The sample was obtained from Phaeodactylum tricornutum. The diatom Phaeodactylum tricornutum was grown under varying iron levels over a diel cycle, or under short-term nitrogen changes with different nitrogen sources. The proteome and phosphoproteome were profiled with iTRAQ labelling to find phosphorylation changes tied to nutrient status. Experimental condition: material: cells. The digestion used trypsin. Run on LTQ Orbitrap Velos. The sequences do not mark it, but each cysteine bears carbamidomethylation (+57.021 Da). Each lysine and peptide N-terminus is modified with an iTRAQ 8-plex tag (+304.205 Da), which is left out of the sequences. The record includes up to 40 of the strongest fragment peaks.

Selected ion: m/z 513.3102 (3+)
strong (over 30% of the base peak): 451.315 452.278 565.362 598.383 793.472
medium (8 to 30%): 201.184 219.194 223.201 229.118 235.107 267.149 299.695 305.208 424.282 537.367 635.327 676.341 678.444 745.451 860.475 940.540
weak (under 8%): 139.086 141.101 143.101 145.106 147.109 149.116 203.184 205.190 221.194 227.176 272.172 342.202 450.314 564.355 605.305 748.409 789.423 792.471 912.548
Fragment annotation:
| m/z | ion |
|---|---|
| 451.315 | y1 |
| 598.383 | y2 |
| 299.695 | y2²⁺ |
| 745.451 | y3 |
| 860.475 | y4 |
| 452.278 | b1 |
| 565.362 | b2 |
| 678.444 | b3 |
| 793.472 | b4 |
| 940.540 | b5 |
| 424.282 | a1 |
| 537.367 | a2 |
| 912.548 | a5 |
| 227.176 | LL internal |
| 229.118 | LD internal |
| 342.202 | LLD internal |
| 305.208 | cleaved tag |
Top hit: FLLDFFK
Chance of being right: 0.99
Competing matches: none found
PTMs: only the fixed ones
Calculated mass: 1536.9166 Da
Precursor error: -5.1 ppm
Share of listed intensity explained: 75%
Neutral mass: 1536.909 Da
Order taken from the database: none